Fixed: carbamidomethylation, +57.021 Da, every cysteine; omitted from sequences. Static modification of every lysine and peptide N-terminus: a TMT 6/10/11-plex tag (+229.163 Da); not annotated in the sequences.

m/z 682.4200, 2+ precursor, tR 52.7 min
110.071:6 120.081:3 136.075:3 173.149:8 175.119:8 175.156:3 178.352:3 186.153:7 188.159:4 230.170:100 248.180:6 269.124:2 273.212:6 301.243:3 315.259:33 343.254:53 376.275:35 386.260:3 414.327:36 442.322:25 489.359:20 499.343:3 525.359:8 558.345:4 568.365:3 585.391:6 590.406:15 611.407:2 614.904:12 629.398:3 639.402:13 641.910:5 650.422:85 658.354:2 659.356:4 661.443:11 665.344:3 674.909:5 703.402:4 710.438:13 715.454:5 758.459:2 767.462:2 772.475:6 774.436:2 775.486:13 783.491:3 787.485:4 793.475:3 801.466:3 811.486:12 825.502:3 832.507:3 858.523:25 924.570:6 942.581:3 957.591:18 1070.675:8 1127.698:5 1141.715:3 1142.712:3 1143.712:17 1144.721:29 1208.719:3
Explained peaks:
| m/z | ion |
|---|---|
| 376.275 | y1 |
| 489.359 | y2 |
| 590.406 | y3 |
| 661.443 | y4 |
| 775.486 | y5 |
| 343.254 | b1 |
| 442.322 | b2 |
| 703.402 | b4 |
| 774.436 | b5 |
| 758.459 | y5-NH3 |
| 858.523 | y6-CH4SO |
| 957.591 | y7-CH4SO |
| 525.359 | b3-CH4SO |
| 639.402 | b4-CH4SO |
| 710.438 | b5-CH4SO |
| 811.486 | b6-CH4SO |
| 924.570 | b7-CH4SO |
| 315.259 | a1 |
| 414.327 | a2 |
| 650.422 | parent-CH4SO++ |
| 230.170 | whole tag |
Interpretation: LVM(+15.99)NATLK, 99%
Precursor mass error: -4.1 ppm | Explained intensity: 71% | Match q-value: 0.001 | Stretches of unproven order: none

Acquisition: The study covers Homo sapiens and Mus musculus. The sample: material: patient-derived xenograft tumor; clinical group: ER-positive breast cancer; fraction: 04. The sample was digested using trypsin. The spectra come from LTQ Orbitrap, and fragmentation was by HCD.